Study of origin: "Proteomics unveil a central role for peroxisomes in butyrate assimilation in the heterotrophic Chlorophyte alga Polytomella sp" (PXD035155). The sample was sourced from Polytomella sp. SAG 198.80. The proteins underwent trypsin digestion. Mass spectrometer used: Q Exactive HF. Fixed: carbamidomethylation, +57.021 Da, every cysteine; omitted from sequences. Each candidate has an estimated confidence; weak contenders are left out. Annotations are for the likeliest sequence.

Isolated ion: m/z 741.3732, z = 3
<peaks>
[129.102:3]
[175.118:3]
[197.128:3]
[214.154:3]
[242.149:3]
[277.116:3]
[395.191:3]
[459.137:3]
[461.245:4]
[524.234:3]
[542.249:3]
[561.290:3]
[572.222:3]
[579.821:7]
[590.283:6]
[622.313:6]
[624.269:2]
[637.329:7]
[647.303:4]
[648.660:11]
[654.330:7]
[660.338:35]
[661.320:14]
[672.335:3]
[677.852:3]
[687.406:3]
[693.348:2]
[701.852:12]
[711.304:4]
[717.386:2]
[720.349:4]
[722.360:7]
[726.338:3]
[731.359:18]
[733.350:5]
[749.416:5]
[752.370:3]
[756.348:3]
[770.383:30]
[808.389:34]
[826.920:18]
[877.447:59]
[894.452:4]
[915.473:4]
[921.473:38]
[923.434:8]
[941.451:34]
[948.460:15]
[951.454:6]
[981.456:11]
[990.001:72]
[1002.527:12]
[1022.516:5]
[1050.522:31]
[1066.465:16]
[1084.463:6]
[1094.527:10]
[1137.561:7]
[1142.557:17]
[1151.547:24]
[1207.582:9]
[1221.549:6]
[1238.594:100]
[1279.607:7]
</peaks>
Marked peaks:
- y1, 175.118
- y9, 1002.527
- y10++, 579.821
- y11++, 637.329
- y12++, 701.852
- y13++, 770.383
- y14++, 826.920
- y15++, 877.447
- y17++, 990.001
- y17+++, 660.338
- y18+++, 722.360
- y6-NH3, 717.386
- y12-NH3++, 693.348
- b9-NH3++, 524.234
- b17-NH3++, 951.454
Peptide matches:
- GWPQTLHEDRPNGVLAFER, probability 0.99
Modifications: none
Elemental formula: C99H148N30O29
Theoretical neutral mass: 2221.1028 Da
Mass error: -2.3 ppm
Share of listed intensity explained: 35%
Cleavages seen: 10 of 18
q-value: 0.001
Order taken from the database: P3-Q4, P11-E18